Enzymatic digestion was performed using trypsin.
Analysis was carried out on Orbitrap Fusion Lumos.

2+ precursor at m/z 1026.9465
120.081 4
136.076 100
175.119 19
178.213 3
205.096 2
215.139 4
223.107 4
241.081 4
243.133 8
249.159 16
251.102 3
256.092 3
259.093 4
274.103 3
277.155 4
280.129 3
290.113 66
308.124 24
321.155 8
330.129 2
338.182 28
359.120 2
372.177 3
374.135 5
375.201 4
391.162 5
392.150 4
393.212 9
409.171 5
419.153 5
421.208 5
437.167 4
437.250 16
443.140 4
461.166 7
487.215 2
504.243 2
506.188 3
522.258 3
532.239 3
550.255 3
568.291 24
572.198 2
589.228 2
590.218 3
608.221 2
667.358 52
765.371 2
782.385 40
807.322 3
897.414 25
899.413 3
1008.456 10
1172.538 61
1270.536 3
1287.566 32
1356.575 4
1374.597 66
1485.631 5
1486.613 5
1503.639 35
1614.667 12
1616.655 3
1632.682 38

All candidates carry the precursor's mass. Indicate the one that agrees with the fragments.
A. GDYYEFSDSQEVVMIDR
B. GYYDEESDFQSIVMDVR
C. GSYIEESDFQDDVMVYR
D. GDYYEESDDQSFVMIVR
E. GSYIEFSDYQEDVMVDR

C = GSYIEESDFQDDVMVYR. For the b and y ions, the match counts are 1 for A, 1 for B, 15 for C, 1 for D and 7 for E.

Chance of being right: 99%
Matched peaks: 175.119 [y1], 338.182 [y2], 437.250 [y3], 568.291 [y4], 667.358 [y5], 782.385 [y6], 897.414 [y7], 1172.538 [y9], 1287.566 [y10], 1374.597 [y11], 1503.639 [y12], 1632.682 [y13], 308.124 [b3], 421.208 [b4], 550.255 [b5], 321.155 [y2-NH3], 1270.536 [y10-NH3], 1486.613 [y12-NH3], 1614.667 [y13-H2O], 290.113 [b3-H2O], 532.239 [b5-H2O], 280.129 [a3], 393.212 [a4], 522.258 [a5], 215.139 [int IE-CO], 223.107 [int SY-CO], 241.081 [int EE-H2O], 243.133 [int IE], 249.159 [int YI-CO], 251.102 [int SY], 259.093 [int EE], 277.155 [int YI], 330.129 [int DDV], 359.120 [int QDD], 372.177 [int IEE], 391.162 [int DFQ], 506.188 [int DFQD], 120.081 [immonium F], 136.076 [immonium Y]